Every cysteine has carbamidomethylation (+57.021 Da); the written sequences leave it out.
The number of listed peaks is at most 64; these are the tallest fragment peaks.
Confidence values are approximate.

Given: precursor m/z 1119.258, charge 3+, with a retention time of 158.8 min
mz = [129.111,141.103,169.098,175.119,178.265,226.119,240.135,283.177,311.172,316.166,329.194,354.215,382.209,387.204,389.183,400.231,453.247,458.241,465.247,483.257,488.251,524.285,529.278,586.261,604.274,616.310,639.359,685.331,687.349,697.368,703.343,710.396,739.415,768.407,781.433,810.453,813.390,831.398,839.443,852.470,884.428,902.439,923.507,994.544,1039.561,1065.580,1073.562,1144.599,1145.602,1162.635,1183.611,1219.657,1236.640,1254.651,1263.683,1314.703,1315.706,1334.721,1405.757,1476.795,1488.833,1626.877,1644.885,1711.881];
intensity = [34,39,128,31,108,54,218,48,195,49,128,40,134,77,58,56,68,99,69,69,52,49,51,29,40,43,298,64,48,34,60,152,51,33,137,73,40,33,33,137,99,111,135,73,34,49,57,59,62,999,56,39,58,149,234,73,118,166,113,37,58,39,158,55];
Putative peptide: GGTPQYVQAPIAAPAFAAPAAAATPAAAAAAPAAAPGR (high)
Molecular formula: C151H235N43O44
Monoisotopic mass: 3354.7473 Da
Intensity explained: 84%
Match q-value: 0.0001
Source protein: Biotin carboxyl carrier protein of acetyl-CoA carboxylase (accBch, Q2K925)
Observed mass: 3354.752 Da
Ion assignments:
- y1, 175.119
- y3, 329.194
- y4, 400.231
- y7, 639.359
- y8, 710.396
- y9, 781.433
- y10, 852.470
- y11, 923.507
- y12, 994.544
- y13, 1065.580
- y14, 1162.635
- y15, 1263.683
- y16, 1334.721
- y17, 1405.757
- y18, 1476.795
- y20, 1644.885
- b6, 604.274
- b7, 703.343
- b8, 831.398
- b9, 902.439
- b12, 1183.611
- b13, 1254.651
- b18, 1711.881
- y14-NH3, 1145.602
- y20-H2O, 1626.877
- b6-H2O, 586.261
- b7-H2O, 685.331
- b8-H2O, 813.390
- b9-H2O, 884.428
- b13-H2O, 1236.640
- int AP-CO, 141.103
- int AP, 169.098
- int PQ, 226.119
- int AAP, 240.135
- int AAPA, 311.172
- int PAF, 316.166
- int PAAAA, 382.209
- int APAF, 387.204
- int PQY, 389.183
- int PAAAAA, 453.247
- int PAFAA, 458.241
- int PAAAPG, 465.247
- int PAAAAT, 483.257
- int PQYV, 488.251
- int PQYVQ, 616.310
- int PQYVQA, 687.349

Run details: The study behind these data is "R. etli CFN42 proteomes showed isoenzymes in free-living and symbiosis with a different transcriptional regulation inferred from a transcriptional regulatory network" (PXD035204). The sample under study is from Rhizobium etli CFN 42. Sample details: strain: CFN42; material: free-living cells; setting: free-living culture; time: 6 h growth; medium: minimal medium with ammonium chloride and succinate. Proteins were proteolysed with trypsin. MS/MS on LTQ, fragmentation by HCD.